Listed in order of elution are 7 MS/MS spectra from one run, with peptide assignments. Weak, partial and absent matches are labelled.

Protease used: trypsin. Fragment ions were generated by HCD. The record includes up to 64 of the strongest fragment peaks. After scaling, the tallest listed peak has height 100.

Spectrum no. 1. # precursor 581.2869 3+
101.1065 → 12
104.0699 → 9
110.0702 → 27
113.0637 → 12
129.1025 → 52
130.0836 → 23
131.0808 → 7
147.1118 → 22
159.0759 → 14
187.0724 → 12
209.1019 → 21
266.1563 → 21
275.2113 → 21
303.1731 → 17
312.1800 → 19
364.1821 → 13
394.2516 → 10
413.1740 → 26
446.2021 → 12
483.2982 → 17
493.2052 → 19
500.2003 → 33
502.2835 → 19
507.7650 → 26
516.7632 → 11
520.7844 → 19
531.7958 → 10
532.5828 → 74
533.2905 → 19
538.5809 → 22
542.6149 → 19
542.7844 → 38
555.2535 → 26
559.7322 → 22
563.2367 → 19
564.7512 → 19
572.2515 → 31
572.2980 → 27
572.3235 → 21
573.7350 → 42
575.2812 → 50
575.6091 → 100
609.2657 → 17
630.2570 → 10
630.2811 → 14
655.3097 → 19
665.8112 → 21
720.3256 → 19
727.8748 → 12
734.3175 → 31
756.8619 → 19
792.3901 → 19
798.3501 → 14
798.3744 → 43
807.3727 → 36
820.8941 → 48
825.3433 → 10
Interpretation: TGEERHDC[Propionamide]FLAHKK (90%)
Bond coverage: 10 of 13
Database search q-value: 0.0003
Interpreted peaks: y1 147.1118, y2 275.2113, y4 483.2982, y8++ 516.7632, y11++ 727.8748, y12++ 792.3901, y13++ 820.8941, b2 159.0759, b7 825.3433, b7++ 413.1740, b8++ 500.2003, b9++ 573.7350, b10++ 630.2811, b12++ 734.3175, b13++ 798.3744, y1-H2O 129.1025, y3-H2O 394.2516, y8-H2O++ 507.7650, b5-H2O 555.2535, a2 131.0808, precursor-H2O+++ 575.2812, precursor-NH3+++ 575.6091, GE internal 187.0724, AH internal 209.1019, imm K 101.1065, imm H 110.0702

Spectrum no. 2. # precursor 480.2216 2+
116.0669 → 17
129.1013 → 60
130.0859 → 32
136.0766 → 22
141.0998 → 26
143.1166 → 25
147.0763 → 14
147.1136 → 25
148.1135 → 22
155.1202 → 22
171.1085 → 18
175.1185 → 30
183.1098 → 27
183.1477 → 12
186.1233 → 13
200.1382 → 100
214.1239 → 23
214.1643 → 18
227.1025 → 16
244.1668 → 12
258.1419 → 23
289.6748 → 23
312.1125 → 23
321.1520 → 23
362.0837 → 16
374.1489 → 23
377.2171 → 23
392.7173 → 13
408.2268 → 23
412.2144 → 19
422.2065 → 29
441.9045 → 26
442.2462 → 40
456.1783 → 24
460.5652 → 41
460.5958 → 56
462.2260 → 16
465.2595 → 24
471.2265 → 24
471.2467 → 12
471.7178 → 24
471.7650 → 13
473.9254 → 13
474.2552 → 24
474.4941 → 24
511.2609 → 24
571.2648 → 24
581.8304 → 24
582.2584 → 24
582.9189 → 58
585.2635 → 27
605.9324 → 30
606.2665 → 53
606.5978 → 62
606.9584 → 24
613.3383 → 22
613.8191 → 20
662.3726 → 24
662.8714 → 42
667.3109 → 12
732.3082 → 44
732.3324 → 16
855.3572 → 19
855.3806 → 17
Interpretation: NIM[Oxidation]YTC[Propionamide]K (70%) / none of these (30%)
Interpreted peaks: y1 147.1136, y3 422.2065, y4 585.2635, y5 732.3082, y1-H2O 129.1013, y1-NH3 130.0859, a2 200.1382, imm Y 136.0766

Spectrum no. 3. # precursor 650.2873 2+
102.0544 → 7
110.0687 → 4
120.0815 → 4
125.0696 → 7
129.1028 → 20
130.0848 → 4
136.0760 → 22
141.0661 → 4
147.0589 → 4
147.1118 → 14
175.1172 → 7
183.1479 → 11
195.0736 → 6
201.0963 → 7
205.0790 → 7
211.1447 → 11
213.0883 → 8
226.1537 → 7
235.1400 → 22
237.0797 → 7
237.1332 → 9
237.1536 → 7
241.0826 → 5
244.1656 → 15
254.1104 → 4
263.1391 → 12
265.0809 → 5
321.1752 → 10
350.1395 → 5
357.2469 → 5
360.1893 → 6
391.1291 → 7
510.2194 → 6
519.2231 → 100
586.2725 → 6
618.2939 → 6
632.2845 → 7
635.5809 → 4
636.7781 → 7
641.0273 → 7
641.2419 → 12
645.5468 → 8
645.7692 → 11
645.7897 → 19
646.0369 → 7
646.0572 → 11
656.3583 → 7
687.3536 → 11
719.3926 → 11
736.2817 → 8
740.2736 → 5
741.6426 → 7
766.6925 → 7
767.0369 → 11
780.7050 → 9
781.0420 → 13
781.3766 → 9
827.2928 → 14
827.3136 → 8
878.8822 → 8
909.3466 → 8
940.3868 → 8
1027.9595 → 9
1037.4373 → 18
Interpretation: none found

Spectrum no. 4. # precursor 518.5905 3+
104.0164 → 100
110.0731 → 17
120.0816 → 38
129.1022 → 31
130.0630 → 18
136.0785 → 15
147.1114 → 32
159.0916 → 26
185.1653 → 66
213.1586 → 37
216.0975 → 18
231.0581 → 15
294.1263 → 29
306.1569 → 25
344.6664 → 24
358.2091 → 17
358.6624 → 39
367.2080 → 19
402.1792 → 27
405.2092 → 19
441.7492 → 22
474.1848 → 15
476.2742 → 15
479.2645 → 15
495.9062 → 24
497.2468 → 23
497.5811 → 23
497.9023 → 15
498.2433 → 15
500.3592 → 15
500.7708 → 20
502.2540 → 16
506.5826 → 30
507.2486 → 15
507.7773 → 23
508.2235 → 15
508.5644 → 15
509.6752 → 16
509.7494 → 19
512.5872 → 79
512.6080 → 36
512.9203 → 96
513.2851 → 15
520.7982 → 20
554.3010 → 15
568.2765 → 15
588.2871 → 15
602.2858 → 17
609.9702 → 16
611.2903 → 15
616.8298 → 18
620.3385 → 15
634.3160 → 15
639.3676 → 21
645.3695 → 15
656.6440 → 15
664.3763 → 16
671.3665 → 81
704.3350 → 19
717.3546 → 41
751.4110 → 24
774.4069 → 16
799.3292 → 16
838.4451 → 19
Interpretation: no reliable match

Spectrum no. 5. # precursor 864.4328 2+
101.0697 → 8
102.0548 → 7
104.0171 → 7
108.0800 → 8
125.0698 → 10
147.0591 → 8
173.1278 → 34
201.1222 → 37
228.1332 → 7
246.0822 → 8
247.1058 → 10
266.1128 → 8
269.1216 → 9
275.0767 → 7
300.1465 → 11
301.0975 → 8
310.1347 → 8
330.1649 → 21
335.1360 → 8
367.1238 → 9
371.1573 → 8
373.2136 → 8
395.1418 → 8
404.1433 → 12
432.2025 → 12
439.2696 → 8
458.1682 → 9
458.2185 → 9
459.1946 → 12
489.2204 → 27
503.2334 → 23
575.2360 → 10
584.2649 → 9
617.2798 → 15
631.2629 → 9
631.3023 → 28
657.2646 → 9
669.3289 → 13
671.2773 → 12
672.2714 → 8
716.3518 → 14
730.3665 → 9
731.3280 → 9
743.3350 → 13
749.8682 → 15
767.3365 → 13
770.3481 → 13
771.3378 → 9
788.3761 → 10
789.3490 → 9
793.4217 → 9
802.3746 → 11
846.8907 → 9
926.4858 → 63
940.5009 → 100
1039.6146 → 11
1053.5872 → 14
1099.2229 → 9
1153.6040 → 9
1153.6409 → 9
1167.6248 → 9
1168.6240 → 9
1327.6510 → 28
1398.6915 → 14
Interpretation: not identified

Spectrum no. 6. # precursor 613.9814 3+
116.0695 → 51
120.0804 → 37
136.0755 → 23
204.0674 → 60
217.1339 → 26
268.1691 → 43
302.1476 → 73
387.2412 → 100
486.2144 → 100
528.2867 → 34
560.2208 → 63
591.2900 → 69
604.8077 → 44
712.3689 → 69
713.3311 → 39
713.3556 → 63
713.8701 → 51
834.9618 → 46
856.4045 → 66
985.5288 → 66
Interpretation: FPGIPFPLDAAVE[Methyl]C[Carbamidomethyl]HR (25%) / FPGIPFPLDAAVEC[Carbamidomethyl]HR[Methyl] (10%) / none of these (65%)
These differ only in where the modification sits.
Interpreted peaks, assuming the first: y7 856.4045, y8++ 486.2144, y10++ 591.2900, y12++ 713.3556, b3 302.1476, a2 217.1339, imm F 120.0804

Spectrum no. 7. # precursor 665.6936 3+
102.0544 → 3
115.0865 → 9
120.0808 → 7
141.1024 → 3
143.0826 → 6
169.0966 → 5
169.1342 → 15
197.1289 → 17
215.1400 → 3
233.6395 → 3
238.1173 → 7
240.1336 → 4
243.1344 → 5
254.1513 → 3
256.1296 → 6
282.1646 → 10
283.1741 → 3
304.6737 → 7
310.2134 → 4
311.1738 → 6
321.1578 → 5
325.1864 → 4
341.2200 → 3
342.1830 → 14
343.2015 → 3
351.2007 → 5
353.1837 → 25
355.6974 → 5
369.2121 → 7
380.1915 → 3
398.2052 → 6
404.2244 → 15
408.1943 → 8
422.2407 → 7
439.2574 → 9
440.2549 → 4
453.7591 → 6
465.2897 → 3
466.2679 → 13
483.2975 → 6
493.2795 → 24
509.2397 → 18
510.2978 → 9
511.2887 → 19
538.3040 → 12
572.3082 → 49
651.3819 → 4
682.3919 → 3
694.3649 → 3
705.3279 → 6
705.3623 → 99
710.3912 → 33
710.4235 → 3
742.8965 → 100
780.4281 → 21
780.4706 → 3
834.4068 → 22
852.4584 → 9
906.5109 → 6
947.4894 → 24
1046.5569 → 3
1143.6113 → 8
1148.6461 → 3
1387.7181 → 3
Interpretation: AAPASIPPFPVLEPVTSC[Propionamide]K (75%) / none of these (25%)
Interpreted peaks: y2 321.1578, y3 408.1943, y4 509.2397, y6 705.3623, y6++ 353.1837, y7 834.4068, y8 947.4894, y9 1046.5569, y10 1143.6113, y10++ 572.3082, y12 1387.7181, y12++ 694.3649, y13++ 742.8965, b2 143.0826, b3 240.1336, b4 311.1738, b5 398.2052, b6 511.2887, b9 852.4584, b5-H2O 380.1915, b6-H2O 493.2795, a2 115.0865, a6 483.2975, AP-CO internal 141.1024, AP internal 169.0966, PV-CO internal 169.1342, PV internal 197.1289, LE-CO internal 215.1400, PAS-H2O internal 238.1173, LE internal 243.1344, PAS internal 256.1296, PVL internal 310.2134, PPF internal 342.1830, PASI internal 369.2121, PVLE internal 439.2574, PASIP internal 466.2679, PPFPV internal 538.3040, imm E 102.0544, imm F 120.0808